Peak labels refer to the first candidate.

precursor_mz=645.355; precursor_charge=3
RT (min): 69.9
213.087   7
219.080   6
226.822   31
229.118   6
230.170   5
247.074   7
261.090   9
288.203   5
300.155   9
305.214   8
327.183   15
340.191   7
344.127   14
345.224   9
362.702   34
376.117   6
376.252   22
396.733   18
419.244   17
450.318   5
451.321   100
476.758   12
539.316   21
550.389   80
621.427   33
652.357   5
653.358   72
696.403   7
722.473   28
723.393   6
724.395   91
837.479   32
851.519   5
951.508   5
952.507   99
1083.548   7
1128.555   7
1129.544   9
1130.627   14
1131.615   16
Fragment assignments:
451.321 y1 +K(tmtpro)
550.389 y2 +V
621.427 y3 +A
722.473 y4 +T
851.519 y5 +E
376.252 b1 +(tmtpro)-A
539.316 b2 +Y
653.358 b3 +N
724.395 b4 +A
837.479 b5 +L
952.507 b6 +D
1083.548 b7 +M
696.403 a4
219.080 internal DM-CO
229.118 internal LD
247.074 internal DM
261.090 internal ME
300.155 internal ALD
376.117 internal DME
305.214 whole tag
ID: (tmtpro)-AYNALDMETAVK(tmtpro)
ID confidence: 99%
Modified residues: a TMTpro tag on the N-terminus and a TMTpro tag on K12
Chemical formula: C73[13C]14H142N16[15N]4O26S
Theoretical neutral mass: 1933.0476 Da
Bonds covered: 11 of 11
Organism: Bdellovibrio bacteriovorus
Observed mass: 1933.043 Da
Residues the ladder does not order: none

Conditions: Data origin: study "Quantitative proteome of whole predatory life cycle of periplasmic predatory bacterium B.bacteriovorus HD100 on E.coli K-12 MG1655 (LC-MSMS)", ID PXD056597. The sample originates from Bdellovibrio bacteriovorus HD100. Sample conditions: strain: HD100 and K-12 MG1655; material: cell pellet; genotype: wild type; medium: Ca/HEPES buffer. The enzyme used for digestion was trypsin. The peptides were measured on Orbitrap Fusion Lumos.